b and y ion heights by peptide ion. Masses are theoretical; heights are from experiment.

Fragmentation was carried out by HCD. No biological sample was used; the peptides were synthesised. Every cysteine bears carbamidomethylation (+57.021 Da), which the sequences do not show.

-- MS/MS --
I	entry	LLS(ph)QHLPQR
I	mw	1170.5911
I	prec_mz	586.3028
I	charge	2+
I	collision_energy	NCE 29
    mz:175.119 ab:11 y1
    mz:227.175 ab:6 b2
    mz:303.178 ab:2 y2
    mz:325.690 ab:5 y5++
    mz:389.720 ab:11 y6++
    mz:394.174 ab:2 b3
    mz:400.230 ab:100 y3
    mz:473.219 ab:12 y7++
    mz:513.314 ab:36 y4
    mz:529.761 ab:2 y8++
    mz:650.373 ab:34 y5
    mz:659.291 ab:6 b5
    mz:772.375 ab:9 b6
    mz:778.432 ab:25 y6
    mz:945.430 ab:6 y7
    mz:997.487 ab:2 b8

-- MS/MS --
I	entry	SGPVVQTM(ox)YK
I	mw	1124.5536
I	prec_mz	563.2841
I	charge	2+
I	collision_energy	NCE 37
    mz:145.061 ab:10 b2
    mz:147.113 ab:14 y1
    mz:242.114 ab:55 b3
    mz:310.176 ab:30 y2
    mz:341.182 ab:25 b4
    mz:440.250 ab:5 b5
    mz:457.212 ab:25 y3
    mz:491.257 ab:17 y8++
    mz:558.259 ab:52 y4
    mz:686.318 ab:44 y5
    mz:785.386 ab:100 y6
    mz:884.455 ab:30 y7
    mz:981.507 ab:4 y8

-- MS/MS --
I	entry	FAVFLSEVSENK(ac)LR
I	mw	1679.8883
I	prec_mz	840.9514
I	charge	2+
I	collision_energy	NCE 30
    mz:175.119 ab:8 y1
    mz:219.113 ab:40 b2
    mz:288.203 ab:4 y2
    mz:318.181 ab:45 b3
    mz:458.309 ab:4 y3
    mz:465.250 ab:10 b4
    mz:552.288 ab:2 y9++
    mz:572.352 ab:14 y4
    mz:578.334 ab:6 b5
    mz:665.366 ab:2 b6
    mz:682.364 ab:2 y11++
    mz:701.394 ab:12 y5
    mz:788.426 ab:58 y6
    mz:794.408 ab:3 b7
    mz:887.495 ab:39 y7
    mz:893.477 ab:1 b8
    mz:1016.537 ab:30 y8
    mz:1103.569 ab:100 y9
    mz:1216.653 ab:43 y10
    mz:1363.722 ab:30 y11
    mz:1462.790 ab:3 y12

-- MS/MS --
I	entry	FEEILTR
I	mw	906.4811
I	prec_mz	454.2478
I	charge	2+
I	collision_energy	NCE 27
    mz:175.119 ab:5 y1
    mz:276.167 ab:11 y2
    mz:277.118 ab:40 b2
    mz:389.251 ab:24 y3
    mz:406.161 ab:12 b3
    mz:502.335 ab:27 y4
    mz:519.245 ab:2 b4
    mz:631.377 ab:100 y5
    mz:760.420 ab:25 y6

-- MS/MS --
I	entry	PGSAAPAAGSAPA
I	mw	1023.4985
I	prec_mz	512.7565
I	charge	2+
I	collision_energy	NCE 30
    mz:155.081 ab:1 b2
    mz:187.108 ab:100 y2
    mz:242.114 ab:7 b3
    mz:258.145 ab:5 y3
    mz:313.151 ab:13 b4
    mz:384.188 ab:18 b5
    mz:481.241 ab:2 b6
    mz:552.278 ab:6 b7
    mz:623.315 ab:6 b8
    mz:641.325 ab:3 y8
    mz:680.336 ab:3 b9
    mz:767.368 ab:6 b10
    mz:838.405 ab:13 b11

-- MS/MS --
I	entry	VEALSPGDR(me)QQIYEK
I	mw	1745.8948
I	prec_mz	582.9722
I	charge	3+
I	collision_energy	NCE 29
    mz:147.113 ab:4 y1
    mz:229.118 ab:32 b2
    mz:276.155 ab:4 y2
    mz:300.155 ab:12 b3
    mz:439.219 ab:6 y3
    mz:489.772 ab:2 y7++
    mz:552.303 ab:2 y4
    mz:575.796 ab:2 y9++
    mz:624.323 ab:35 y10++
    mz:667.839 ab:38 y11++
    mz:724.381 ab:24 y12++
    mz:759.899 ab:100 y13++
    mz:824.420 ab:28 y14++
    mz:978.537 ab:1 y7
    mz:1247.638 ab:3 y10

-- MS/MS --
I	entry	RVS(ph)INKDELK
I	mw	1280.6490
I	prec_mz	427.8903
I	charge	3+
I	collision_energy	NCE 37
    mz:147.113 ab:63 y1
    mz:256.177 ab:100 b2
    mz:260.197 ab:44 y2
    mz:316.684 ab:2 y5++
    mz:447.216 ab:1 b7++
    mz:504.266 ab:40 y4
    mz:632.361 ab:20 y5
    mz:650.302 ab:3 b5
    mz:746.404 ab:6 y6

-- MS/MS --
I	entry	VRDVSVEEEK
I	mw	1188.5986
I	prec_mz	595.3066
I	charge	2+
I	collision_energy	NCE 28
    mz:147.113 ab:68 y1
    mz:256.177 ab:10 b2
    mz:276.155 ab:85 y2
    mz:371.204 ab:9 b3
    mz:393.211 ab:6 b7++
    mz:405.198 ab:26 y3
    mz:457.733 ab:7 b8++
    mz:470.272 ab:7 b4
    mz:522.254 ab:4 b9++
    mz:534.241 ab:14 y4
    mz:557.304 ab:8 b5
    mz:633.309 ab:3 y5
    mz:656.373 ab:31 b6
    mz:720.341 ab:9 y6
    mz:785.415 ab:55 b7
    mz:819.409 ab:7 y7
    mz:914.458 ab:100 b8
    mz:934.436 ab:16 y8
    mz:1043.500 ab:68 b9

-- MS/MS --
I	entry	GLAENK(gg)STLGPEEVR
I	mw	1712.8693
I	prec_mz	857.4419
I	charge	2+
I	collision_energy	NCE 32
    mz:171.113 ab:16 b2
    mz:175.119 ab:13 y1
    mz:242.150 ab:13 b3
    mz:274.187 ab:17 y2
    mz:371.193 ab:4 b4
    mz:403.230 ab:7 y3
    mz:485.235 ab:3 b5
    mz:532.273 ab:1 y4
    mz:615.328 ab:3 y10++
    mz:629.325 ab:25 y5
    mz:672.349 ab:4 y11++
    mz:686.347 ab:96 y6
    mz:727.373 ab:9 b6
    mz:736.871 ab:2 y12++
    mz:772.389 ab:3 y13++
    mz:799.431 ab:36 y7
    mz:814.405 ab:2 b7
    mz:900.479 ab:44 y8
    mz:915.453 ab:2 b8
    mz:987.511 ab:100 y9
    mz:1028.537 ab:4 b9
    mz:1085.559 ab:1 b10
    mz:1229.648 ab:23 y10
    mz:1343.691 ab:21 y11
    mz:1472.734 ab:6 y12
    mz:1543.771 ab:3 y13

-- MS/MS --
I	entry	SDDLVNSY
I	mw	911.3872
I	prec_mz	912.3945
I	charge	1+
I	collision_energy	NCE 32
    mz:182.081 ab:2 y1
    mz:203.066 ab:7 b2
    mz:269.113 ab:6 y2
    mz:318.093 ab:100 b3
    mz:383.156 ab:3 y3
    mz:431.177 ab:33 b4
    mz:530.246 ab:7 b5

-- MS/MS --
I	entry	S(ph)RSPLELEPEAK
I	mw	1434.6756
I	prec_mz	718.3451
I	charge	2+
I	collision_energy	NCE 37
    mz:147.113 ab:33 y1
    mz:218.150 ab:85 y2
    mz:324.107 ab:2 b2
    mz:347.193 ab:8 y3
    mz:411.139 ab:1 b3
    mz:432.205 ab:1 b7++
    mz:444.245 ab:100 y4
    mz:513.279 ab:1 y9++
    mz:573.288 ab:6 y5
    mz:621.276 ab:3 b5
    mz:634.846 ab:7 y11++
    mz:686.372 ab:7 y6
    mz:750.318 ab:9 b6
    mz:815.415 ab:4 y7
    mz:863.402 ab:4 b7
    mz:928.499 ab:1 y8
    mz:992.445 ab:8 b8
    mz:1025.551 ab:5 y9
    mz:1112.583 ab:4 y10
    mz:1218.540 ab:1 b10

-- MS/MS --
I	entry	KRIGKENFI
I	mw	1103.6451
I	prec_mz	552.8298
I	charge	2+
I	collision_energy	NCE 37
    mz:132.102 ab:38 y1
    mz:279.170 ab:49 y2
    mz:285.203 ab:29 b2
    mz:356.727 ab:29 b6++
    mz:413.748 ab:87 b7++
    mz:455.309 ab:46 b4
    mz:487.283 ab:75 b8++
    mz:583.404 ab:75 b5
    mz:712.446 ab:69 b6
    mz:826.489 ab:100 b7